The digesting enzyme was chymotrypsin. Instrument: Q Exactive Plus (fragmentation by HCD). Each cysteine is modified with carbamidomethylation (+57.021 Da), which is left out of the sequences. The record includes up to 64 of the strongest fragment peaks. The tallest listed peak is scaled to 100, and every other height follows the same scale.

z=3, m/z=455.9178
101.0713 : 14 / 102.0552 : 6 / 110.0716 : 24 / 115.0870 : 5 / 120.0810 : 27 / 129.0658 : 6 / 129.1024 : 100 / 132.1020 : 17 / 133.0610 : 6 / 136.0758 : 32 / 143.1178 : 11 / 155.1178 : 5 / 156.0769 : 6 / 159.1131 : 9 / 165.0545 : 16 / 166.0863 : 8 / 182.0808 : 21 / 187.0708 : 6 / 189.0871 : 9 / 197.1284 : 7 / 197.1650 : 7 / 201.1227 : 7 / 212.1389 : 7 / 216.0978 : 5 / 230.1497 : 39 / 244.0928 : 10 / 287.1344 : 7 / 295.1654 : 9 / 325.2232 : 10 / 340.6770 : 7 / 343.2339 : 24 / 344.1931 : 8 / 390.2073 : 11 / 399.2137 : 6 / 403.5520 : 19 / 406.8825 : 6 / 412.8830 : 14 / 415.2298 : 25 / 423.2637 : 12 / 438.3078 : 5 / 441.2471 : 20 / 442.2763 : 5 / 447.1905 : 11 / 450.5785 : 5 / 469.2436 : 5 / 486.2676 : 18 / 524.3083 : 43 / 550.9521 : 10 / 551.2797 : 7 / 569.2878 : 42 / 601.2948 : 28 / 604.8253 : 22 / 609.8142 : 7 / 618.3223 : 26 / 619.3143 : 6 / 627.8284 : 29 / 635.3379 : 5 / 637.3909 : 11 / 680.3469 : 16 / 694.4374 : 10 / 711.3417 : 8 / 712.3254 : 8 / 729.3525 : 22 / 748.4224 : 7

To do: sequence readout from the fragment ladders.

The precursor ion (m/z 455.9178, charge 3+) has a neutral mass of 1364.732 Da.

Start at 19.018 (water plus a proton) and follow the y series from the C-terminus:
y1 182.0808: +163.0630 = Y
y2 295.1654: +113.0846 = L/I
y3 423.2637: +128.0983 = K
y4 524.3083: +101.0446 = T
y5 637.3909: +113.0826 = L/I
How far from the last y ion to MH+? 728.35 = an unresolved gap

b ions, from the N-terminus, starting at a proton (1.007):
b 344.1931: +343.1858 = an unresolved gap
b 415.2298: +71.0367 = A
b 486.2676: +71.0378 = A
b 601.2948: +115.0272 = D
b 729.3525: +128.0577 = Q

Sequence with mass gaps: <gap 343.1858>AADQLTKLY. Any L could be I.

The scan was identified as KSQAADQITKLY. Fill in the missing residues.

KSQ accounts for the 343.1858 gap (calc. 343.186).
The whole peptide comes to 1364.730 Da, against 1364.732 measured.

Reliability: 99%
Assigned peaks: 524.3083 y4 | 136.0758 immonium Y | 601.2948 b6 | 415.2298 b4 | 343.2339 internal-ITK | 729.3525 b7 | 182.0808 y1 | 486.2676 b5 | 101.0713 immonium Q | 423.2637 y3 | 637.3909 y5 | 325.2232 internal-ITK-H2O | 295.1654 y2 | 711.3417 b7-H2O | 344.1931 b3 | 712.3254 b7-NH3 | 287.1344 internal-SQA | 748.4224 y6-NH3 | 469.2436 b5-NH3